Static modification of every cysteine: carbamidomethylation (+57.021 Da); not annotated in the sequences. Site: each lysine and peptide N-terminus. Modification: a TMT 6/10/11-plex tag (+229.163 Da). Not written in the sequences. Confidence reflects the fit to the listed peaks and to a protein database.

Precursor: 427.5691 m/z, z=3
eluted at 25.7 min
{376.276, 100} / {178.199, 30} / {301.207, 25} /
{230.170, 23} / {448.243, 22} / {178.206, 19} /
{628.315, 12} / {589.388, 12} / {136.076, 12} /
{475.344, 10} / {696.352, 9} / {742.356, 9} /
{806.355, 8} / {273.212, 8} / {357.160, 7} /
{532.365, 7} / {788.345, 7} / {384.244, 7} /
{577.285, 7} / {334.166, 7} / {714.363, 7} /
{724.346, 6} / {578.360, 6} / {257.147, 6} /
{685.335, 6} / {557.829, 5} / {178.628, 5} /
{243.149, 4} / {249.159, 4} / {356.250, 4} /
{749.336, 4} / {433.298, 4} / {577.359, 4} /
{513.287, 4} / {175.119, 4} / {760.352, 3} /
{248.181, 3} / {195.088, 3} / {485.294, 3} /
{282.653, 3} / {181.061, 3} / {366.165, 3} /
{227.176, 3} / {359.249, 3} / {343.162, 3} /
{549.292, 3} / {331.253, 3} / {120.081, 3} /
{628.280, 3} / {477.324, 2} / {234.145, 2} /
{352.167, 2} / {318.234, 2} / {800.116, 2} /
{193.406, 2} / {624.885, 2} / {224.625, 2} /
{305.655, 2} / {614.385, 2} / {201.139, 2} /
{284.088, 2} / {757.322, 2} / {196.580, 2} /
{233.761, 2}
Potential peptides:
- AM[Oxidation]EDGGVK (confidence 99%)
Formula: C48[13C]8H95N11[15N]2O18S; Theoretical neutral mass: 1279.6848 Da; Mass error: +0.5 ppm; Share of listed intensity explained: 57%; Backbone bonds with an ion: 7 of 7; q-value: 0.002; Source protein: Vacuolar fusion protein CCZ1 homolog (Ccz1, Q8C1Y8); Neutral mass: 1279.685 Da
Fragment assignments:
{376.276, 100} y_1 / {178.199, 30} unassigned / {301.207, 25} b_1 /
{230.170, 23} cleaved tag / {448.243, 22} b_2 / {178.206, 19} unassigned /
{628.315, 12} b_4-CH4SO / {589.388, 12} y_4 / {136.076, 12} unassigned /
{475.344, 10} y_2 / {696.352, 9} unassigned / {742.356, 9} b_6-CH4SO /
{806.355, 8} b_6 / {273.212, 8} a_1 / {357.160, 7} unassigned /
{532.365, 7} y_3 / {788.345, 7} b_6-H2O / {384.244, 7} b_2-CH4SO /
{577.285, 7} b_3 / {334.166, 7} unassigned / {714.363, 7} unassigned /
{724.346, 6} unassigned / {578.360, 6} unassigned / {257.147, 6} unassigned /
{685.335, 6} b_5-CH4SO / {557.829, 5} unassigned / {178.628, 5} unassigned /
{243.149, 4} unassigned / {249.159, 4} unassigned / {356.250, 4} unassigned /
{749.336, 4} b_5 / {433.298, 4} unassigned / {577.359, 4} unassigned /
{513.287, 4} b_3-CH4SO / {175.119, 4} unassigned / {760.352, 3} unassigned /
{248.181, 3} unassigned / {195.088, 3} unassigned / {485.294, 3} unassigned /
{282.653, 3} unassigned / {181.061, 3} unassigned / {366.165, 3} unassigned /
{227.176, 3} unassigned / {359.249, 3} y_1-NH3 / {343.162, 3} unassigned /
{549.292, 3} a_3 / {331.253, 3} unassigned / {120.081, 3} unassigned /
{628.280, 3} unassigned / {477.324, 2} unassigned / {234.145, 2} unassigned /
{352.167, 2} unassigned / {318.234, 2} unassigned / {800.116, 2} unassigned /
{193.406, 2} unassigned / {624.885, 2} unassigned / {224.625, 2} unassigned /
{305.655, 2} unassigned / {614.385, 2} unassigned / {201.139, 2} unassigned /
{284.088, 2} unassigned / {757.322, 2} unassigned / {196.580, 2} unassigned /
{233.761, 2} unassigned

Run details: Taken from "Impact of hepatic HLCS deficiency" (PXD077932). The sample material stems from Mus musculus. Conditions of this sample: run type: fraction series; material: liver; genotype: Hlcs floxed; time: 24 h fasted; tmt mix: eGFP-injected control and iCre-injected Hlcs liver knockout; fraction: 21. The digesting enzyme was trypsin. Instrument: Orbitrap Fusion Lumos (fragmentation by HCD).